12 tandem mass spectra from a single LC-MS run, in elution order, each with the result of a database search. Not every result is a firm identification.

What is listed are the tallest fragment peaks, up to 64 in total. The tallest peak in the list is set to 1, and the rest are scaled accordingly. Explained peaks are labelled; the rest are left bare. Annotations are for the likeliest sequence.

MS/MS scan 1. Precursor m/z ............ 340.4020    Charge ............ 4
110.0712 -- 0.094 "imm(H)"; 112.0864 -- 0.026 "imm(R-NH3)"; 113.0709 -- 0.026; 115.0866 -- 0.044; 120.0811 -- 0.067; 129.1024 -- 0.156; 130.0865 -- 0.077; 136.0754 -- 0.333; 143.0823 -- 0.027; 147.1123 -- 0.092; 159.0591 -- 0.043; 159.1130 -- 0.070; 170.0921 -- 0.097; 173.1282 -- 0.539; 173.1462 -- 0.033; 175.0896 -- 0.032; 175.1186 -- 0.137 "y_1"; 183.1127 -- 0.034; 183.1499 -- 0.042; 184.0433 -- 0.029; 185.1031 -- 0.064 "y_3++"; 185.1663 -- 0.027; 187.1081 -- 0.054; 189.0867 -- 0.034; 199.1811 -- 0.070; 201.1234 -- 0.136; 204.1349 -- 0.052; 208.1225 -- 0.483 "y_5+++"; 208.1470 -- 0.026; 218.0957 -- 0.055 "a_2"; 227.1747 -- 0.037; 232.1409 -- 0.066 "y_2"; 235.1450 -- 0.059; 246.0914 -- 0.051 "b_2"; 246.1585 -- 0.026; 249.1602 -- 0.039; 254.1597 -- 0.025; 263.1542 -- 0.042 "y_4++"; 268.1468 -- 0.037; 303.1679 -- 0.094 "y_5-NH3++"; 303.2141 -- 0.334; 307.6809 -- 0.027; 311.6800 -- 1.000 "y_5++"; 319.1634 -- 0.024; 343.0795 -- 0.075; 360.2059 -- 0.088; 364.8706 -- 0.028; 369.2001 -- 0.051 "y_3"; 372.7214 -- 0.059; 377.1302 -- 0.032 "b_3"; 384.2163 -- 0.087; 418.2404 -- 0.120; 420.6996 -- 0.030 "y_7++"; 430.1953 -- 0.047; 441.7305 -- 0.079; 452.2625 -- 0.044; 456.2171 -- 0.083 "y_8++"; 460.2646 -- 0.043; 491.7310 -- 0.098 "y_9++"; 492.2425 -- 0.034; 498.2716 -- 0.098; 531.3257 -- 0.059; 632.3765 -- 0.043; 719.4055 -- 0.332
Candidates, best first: {"NMMAACDPRHGR": "secure"}
Mods: none
Monoisotopic mass: 1357.5802 Da
Cleavages seen: 9 of 11
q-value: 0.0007

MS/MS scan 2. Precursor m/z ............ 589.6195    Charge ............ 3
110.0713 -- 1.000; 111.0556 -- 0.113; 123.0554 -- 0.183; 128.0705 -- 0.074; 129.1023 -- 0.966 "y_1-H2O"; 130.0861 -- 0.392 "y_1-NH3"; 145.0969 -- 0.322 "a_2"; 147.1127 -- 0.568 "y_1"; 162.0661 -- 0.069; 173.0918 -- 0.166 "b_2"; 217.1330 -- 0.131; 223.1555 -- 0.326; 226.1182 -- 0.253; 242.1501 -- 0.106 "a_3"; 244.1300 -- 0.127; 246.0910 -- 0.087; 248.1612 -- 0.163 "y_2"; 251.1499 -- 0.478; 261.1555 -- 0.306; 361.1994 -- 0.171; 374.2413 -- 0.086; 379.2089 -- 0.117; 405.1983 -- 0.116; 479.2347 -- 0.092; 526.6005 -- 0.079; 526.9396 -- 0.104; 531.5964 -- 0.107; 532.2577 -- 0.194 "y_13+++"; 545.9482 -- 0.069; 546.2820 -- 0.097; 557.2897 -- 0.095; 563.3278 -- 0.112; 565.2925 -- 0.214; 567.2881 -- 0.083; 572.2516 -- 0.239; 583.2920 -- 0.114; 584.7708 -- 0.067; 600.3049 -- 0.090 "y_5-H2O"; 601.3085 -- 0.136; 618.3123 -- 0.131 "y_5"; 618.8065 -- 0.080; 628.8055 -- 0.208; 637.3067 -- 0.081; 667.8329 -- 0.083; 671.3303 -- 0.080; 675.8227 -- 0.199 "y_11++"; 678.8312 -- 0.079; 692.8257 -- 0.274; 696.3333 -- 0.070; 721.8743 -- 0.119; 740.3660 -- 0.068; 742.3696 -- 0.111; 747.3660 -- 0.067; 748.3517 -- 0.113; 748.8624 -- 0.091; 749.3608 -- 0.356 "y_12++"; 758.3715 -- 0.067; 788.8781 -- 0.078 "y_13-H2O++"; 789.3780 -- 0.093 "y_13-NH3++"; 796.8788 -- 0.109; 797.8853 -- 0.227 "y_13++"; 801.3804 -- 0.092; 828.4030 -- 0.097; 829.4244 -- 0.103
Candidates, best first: {"TAPFDSRFP[Oxidation]NQNQTK": "outside chance"}

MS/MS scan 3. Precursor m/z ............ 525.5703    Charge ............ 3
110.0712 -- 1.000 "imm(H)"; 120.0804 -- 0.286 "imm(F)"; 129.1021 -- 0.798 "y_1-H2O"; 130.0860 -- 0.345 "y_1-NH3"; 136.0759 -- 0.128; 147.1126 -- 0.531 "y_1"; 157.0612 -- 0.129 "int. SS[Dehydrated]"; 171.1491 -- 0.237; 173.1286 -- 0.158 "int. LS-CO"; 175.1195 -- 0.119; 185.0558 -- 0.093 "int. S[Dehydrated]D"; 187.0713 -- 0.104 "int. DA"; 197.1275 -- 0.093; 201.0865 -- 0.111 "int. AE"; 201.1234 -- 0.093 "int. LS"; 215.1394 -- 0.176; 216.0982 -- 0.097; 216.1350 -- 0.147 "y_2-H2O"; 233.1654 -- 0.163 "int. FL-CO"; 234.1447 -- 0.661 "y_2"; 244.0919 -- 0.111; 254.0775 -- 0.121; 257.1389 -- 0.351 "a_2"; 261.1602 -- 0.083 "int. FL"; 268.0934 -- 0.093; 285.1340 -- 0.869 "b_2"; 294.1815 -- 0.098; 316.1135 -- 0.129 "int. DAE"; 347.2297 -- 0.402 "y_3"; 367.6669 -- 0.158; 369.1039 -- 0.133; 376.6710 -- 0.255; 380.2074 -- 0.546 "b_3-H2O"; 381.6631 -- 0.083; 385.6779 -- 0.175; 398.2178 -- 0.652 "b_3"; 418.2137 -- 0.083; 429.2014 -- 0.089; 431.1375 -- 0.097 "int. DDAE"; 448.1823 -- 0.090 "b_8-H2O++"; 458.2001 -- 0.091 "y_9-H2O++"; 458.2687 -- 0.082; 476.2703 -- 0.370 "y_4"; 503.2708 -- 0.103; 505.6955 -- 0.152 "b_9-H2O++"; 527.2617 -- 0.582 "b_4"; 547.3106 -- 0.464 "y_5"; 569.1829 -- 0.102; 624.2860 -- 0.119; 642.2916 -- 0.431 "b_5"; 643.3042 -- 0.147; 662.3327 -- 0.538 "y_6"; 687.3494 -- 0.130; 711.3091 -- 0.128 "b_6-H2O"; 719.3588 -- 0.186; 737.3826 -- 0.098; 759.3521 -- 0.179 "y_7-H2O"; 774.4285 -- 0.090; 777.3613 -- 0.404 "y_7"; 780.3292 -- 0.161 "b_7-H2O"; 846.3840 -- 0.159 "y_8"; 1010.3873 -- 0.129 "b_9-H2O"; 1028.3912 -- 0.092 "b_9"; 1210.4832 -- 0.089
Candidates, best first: {"HFLEDSS[Dehydrated]DDAELSK": "favoured", "HFLEDS[Dehydrated]SDDAELSK": "outside chance"}

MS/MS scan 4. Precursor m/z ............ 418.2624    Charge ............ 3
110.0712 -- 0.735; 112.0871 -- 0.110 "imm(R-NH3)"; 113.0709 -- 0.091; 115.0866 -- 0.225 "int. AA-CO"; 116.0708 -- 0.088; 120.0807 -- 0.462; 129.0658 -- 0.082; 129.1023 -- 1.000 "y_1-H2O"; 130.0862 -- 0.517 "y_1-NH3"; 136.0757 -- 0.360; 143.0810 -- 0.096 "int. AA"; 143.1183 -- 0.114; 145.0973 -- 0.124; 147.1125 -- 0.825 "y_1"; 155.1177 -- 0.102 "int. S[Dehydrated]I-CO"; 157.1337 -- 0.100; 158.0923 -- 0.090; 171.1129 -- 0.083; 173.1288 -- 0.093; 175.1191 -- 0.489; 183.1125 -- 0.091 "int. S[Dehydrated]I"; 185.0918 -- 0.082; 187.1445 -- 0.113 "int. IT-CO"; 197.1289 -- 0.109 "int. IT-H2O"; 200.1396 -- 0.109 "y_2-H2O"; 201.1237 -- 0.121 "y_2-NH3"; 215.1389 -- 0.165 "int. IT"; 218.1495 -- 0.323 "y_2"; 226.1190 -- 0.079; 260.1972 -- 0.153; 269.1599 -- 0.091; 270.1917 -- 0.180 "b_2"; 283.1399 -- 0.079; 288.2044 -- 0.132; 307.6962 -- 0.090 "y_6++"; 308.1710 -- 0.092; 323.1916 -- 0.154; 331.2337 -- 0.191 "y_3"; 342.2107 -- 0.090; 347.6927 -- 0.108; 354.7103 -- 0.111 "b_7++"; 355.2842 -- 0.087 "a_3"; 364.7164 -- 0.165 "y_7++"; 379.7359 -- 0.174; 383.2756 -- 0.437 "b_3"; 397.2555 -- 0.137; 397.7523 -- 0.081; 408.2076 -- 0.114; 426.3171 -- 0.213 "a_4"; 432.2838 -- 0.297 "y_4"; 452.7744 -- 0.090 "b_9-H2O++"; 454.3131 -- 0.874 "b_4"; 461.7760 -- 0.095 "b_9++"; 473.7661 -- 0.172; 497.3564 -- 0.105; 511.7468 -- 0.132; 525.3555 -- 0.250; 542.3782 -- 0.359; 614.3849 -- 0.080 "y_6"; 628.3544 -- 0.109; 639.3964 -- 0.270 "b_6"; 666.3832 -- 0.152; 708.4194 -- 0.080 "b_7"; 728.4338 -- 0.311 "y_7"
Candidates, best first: {"RIIAANS[Dehydrated]ITLAK": "probable"}
Mods: dehydration on S7
Monoisotopic mass: 1251.7663 Da
Cleavages seen: 10 of 11
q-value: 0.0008

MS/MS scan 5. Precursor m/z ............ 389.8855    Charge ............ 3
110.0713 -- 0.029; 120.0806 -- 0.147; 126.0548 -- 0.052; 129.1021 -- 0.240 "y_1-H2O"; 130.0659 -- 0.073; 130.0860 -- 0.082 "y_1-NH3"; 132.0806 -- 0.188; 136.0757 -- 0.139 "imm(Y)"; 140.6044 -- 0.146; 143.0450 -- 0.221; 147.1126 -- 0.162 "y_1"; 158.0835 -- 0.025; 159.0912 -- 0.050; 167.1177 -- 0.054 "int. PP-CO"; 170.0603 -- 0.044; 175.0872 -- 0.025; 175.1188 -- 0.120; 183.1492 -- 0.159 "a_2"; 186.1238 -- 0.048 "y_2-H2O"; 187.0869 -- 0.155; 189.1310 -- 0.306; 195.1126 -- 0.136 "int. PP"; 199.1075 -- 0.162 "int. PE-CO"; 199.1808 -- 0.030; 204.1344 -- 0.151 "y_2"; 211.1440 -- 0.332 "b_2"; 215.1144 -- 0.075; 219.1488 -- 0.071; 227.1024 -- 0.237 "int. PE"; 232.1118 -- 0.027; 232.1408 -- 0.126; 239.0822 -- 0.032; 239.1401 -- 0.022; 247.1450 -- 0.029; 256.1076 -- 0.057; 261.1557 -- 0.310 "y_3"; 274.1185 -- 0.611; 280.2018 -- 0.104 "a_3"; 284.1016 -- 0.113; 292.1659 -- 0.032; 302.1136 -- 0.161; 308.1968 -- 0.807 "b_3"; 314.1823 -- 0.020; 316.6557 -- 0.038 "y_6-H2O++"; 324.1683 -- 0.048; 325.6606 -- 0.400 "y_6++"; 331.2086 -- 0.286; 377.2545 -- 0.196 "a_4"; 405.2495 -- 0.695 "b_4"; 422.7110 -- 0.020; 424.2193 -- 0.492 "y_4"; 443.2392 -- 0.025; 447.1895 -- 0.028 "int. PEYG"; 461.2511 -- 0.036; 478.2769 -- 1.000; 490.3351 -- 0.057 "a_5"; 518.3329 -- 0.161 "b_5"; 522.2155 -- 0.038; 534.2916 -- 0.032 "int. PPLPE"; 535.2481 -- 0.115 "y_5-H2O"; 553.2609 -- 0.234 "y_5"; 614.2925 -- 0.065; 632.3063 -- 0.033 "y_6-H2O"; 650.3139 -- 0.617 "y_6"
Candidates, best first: {"PLPPLPEYGGK": "secure"}
Mods: none
Monoisotopic mass: 1166.6336 Da
Cleavages seen: 9 of 10
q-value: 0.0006
Cleavage: one end was not made by the enzyme

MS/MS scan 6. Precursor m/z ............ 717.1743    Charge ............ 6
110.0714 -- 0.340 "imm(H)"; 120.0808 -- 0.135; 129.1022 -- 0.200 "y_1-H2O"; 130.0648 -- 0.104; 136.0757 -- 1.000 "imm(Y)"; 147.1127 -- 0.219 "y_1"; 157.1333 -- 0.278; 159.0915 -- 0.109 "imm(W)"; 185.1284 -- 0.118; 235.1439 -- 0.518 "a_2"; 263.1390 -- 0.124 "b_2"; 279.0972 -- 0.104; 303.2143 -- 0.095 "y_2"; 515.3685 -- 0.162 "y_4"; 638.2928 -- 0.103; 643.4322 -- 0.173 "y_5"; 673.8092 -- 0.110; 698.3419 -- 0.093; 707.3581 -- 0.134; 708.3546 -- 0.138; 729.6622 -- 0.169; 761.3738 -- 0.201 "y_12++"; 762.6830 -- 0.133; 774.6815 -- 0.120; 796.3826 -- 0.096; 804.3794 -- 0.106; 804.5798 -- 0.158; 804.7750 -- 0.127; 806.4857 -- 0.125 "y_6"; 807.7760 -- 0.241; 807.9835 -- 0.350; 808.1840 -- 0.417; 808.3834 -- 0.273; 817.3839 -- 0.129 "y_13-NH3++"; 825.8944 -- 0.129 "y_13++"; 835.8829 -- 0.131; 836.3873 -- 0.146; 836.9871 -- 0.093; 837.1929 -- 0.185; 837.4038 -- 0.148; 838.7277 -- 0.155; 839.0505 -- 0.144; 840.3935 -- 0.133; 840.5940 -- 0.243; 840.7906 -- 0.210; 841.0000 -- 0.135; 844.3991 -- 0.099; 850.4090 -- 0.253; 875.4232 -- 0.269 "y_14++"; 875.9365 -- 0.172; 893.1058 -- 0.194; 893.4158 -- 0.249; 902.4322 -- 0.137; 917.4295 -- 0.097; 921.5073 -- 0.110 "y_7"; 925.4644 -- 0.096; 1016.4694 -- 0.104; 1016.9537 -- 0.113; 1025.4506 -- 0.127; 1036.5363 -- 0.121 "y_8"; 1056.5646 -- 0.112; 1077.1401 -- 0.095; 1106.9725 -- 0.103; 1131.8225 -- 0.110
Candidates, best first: {"VYTDVNTHRPREYWDYESHVVEWGNQDDYQLVRK as its M+1 isotope": "probable"}
Mods: none
Monoisotopic mass: 4296.0049 Da
Cleavages seen: 11 of 33
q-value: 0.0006

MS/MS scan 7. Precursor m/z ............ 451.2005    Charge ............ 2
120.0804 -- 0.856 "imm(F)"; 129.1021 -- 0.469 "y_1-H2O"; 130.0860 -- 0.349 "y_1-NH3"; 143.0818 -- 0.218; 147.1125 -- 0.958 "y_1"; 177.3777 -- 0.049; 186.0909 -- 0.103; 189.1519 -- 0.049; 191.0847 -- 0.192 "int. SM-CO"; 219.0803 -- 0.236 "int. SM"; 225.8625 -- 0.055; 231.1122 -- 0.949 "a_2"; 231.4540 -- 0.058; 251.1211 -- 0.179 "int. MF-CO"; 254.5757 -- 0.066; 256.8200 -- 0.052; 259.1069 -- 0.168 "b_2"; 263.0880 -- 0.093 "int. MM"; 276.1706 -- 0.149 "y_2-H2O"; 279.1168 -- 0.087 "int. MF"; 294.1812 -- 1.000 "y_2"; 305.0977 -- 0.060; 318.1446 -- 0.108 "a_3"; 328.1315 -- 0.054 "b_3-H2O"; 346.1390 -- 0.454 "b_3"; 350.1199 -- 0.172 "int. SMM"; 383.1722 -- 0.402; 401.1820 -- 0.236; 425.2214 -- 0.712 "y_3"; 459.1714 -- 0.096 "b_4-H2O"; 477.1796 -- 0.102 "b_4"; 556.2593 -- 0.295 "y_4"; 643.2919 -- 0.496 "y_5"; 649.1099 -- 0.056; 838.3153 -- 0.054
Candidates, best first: {"[Glu->pyro-Glu]-EFSMMFK": "favoured"}

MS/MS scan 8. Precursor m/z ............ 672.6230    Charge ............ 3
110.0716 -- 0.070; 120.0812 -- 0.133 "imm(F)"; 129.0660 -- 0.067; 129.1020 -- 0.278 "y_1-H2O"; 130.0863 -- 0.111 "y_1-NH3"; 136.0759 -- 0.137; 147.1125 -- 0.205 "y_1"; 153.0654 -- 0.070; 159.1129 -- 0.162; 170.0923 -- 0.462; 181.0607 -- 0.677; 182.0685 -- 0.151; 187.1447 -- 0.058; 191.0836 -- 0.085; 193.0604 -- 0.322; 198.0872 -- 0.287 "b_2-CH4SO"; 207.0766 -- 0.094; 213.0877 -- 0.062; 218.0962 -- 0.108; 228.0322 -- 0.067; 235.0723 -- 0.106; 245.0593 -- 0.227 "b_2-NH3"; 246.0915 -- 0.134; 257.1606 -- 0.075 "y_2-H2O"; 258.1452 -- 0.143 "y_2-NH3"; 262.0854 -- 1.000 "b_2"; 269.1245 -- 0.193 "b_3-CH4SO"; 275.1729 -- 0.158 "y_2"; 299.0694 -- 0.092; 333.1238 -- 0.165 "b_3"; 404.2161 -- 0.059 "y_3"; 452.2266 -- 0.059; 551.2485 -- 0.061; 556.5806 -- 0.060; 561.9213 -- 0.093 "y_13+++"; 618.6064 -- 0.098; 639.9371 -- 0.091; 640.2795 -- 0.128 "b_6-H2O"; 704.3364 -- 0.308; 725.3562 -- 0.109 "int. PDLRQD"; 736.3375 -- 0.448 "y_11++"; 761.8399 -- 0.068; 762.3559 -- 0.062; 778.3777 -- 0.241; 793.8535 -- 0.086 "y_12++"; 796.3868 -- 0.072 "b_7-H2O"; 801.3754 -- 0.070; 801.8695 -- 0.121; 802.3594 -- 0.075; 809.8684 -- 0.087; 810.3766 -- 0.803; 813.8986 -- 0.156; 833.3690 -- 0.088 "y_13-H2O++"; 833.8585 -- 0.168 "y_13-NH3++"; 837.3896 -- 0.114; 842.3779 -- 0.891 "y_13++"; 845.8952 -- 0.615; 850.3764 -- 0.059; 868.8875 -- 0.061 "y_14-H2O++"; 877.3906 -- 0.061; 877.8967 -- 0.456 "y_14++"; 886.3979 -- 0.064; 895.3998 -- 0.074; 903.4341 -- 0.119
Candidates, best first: {"NM[Oxidation]APDLRQDFNM[Dioxidation]MEQK": "outside chance", "NM[Oxidation]APDLRQDFNMM[Dioxidation]EQK": "outside chance"}

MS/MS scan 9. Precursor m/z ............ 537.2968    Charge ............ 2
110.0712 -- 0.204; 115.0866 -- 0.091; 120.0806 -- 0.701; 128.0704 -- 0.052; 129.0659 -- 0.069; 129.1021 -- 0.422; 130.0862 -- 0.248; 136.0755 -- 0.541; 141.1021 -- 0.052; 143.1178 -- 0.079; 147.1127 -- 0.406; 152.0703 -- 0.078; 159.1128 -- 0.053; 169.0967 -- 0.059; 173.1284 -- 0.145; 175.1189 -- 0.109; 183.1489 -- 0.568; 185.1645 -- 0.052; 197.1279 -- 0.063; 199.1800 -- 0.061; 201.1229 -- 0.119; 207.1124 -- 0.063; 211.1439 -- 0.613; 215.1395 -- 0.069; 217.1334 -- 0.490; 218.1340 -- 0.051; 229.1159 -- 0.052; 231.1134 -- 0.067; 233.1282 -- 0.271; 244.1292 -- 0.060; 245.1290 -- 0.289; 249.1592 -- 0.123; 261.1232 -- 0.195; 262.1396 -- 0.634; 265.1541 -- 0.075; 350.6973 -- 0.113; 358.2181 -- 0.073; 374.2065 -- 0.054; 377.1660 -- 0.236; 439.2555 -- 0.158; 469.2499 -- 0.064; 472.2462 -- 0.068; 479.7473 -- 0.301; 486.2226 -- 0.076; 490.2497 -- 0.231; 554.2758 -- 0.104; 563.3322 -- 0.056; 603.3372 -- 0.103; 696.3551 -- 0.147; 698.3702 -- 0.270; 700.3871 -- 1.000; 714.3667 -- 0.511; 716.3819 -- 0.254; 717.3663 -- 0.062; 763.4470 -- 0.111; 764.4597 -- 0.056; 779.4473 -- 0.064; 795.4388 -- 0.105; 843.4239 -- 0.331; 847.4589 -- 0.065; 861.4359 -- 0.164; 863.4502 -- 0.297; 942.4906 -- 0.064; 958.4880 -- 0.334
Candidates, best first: unassigned

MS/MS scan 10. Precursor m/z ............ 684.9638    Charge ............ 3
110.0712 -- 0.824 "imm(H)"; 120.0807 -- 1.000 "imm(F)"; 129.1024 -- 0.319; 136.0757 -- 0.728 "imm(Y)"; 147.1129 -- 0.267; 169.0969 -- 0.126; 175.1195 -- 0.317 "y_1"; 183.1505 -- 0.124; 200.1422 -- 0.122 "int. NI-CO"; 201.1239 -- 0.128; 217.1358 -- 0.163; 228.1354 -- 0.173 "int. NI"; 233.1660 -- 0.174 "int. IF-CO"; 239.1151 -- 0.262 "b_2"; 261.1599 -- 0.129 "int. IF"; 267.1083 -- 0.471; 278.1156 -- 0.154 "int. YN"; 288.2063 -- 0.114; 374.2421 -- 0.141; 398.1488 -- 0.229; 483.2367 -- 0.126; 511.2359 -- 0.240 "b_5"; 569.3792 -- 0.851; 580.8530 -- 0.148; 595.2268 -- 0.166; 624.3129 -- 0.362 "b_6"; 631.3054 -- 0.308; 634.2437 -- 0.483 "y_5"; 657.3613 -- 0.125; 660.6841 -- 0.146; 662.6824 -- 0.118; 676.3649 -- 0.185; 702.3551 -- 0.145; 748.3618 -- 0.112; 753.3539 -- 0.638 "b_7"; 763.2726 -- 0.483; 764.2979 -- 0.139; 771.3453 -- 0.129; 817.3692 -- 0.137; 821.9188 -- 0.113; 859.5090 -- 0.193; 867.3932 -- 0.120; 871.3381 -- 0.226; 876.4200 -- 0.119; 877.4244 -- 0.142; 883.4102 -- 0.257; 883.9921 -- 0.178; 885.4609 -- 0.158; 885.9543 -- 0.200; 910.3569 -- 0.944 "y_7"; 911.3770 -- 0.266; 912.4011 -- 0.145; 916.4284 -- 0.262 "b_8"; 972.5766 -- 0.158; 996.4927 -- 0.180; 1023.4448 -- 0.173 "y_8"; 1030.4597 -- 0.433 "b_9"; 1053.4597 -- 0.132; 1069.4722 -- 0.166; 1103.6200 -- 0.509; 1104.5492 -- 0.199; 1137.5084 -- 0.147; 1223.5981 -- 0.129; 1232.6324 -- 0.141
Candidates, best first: {"THNSALEYNIFEGME[Dehydrated]C[Carbamidomethyl]R": "favoured"}

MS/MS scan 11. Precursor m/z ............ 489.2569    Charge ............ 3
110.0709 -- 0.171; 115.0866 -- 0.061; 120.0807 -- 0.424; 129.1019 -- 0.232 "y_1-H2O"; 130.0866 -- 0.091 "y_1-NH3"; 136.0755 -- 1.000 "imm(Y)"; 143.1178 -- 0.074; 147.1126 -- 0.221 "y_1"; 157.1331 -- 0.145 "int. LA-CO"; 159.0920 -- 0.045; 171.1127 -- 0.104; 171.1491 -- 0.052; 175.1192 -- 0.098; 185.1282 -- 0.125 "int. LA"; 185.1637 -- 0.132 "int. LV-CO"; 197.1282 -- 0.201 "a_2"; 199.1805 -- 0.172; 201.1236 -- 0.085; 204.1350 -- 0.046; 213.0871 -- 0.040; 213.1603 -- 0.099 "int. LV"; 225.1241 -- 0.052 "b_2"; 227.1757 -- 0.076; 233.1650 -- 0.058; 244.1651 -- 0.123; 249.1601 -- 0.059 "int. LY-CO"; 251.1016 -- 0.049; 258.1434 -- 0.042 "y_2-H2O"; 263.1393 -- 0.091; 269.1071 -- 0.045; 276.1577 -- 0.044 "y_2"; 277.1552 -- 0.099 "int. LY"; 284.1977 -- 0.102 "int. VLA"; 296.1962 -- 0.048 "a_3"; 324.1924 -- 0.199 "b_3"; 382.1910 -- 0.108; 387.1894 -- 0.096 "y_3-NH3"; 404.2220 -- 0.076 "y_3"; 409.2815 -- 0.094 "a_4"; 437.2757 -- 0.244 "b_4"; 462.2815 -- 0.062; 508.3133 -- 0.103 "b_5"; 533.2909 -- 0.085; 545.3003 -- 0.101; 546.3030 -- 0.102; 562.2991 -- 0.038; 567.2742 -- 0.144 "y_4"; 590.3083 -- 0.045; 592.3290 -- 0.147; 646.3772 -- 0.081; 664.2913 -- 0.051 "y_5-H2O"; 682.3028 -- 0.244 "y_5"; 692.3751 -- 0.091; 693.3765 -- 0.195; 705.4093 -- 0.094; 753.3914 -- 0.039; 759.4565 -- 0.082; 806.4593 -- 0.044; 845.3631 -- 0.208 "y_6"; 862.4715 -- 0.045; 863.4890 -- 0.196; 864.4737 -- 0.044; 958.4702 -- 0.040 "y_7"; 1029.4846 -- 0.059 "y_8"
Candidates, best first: {"[Glu->pyro-Glu]-ELVLALYDYQEK": "favoured"}

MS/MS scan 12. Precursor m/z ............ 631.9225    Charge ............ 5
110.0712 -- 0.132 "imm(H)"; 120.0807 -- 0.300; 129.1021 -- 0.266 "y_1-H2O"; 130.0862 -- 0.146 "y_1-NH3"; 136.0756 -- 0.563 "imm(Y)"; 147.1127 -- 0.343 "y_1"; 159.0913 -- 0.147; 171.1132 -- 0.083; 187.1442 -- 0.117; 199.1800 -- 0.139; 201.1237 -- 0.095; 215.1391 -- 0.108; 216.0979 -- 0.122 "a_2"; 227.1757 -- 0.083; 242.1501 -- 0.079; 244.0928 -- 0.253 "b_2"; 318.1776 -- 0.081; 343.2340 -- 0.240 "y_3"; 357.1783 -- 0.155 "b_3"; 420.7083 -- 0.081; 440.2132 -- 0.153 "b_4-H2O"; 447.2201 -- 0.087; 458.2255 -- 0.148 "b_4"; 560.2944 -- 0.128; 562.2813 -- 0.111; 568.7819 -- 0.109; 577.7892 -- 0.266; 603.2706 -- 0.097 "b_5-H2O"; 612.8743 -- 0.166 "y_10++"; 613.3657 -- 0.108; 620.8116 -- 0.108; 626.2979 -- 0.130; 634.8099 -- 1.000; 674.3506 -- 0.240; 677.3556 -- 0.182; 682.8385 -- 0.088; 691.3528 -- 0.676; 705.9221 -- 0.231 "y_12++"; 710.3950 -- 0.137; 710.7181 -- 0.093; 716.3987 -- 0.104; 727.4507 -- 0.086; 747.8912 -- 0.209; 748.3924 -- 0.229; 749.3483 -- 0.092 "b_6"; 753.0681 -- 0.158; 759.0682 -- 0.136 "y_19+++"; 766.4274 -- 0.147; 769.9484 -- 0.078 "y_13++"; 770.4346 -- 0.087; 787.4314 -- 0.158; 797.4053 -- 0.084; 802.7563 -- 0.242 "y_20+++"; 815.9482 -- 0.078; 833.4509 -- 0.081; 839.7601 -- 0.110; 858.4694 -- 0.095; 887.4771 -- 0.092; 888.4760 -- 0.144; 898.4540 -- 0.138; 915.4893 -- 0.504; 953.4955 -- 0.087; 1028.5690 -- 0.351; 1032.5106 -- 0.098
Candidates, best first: {"NELTYQMEQDHNLQSVLQERELLPVK as its M+1 isotope": "probable"}
Mods: none
Monoisotopic mass: 3153.5765 Da
Cleavages seen: 10 of 25
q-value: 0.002

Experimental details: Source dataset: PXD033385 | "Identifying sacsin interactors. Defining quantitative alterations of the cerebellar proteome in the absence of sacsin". Organisms in this study: Homo sapiens and Mus musculus. Recorded for this sample: strain: C57BL/6; material: cerebellum; genotype: wild type; extract: whole tissue lysate (8 M urea); method: Orbitrap Exploris 480. Proteolytic enzyme: trypsin. The method of fragmentation was HCD.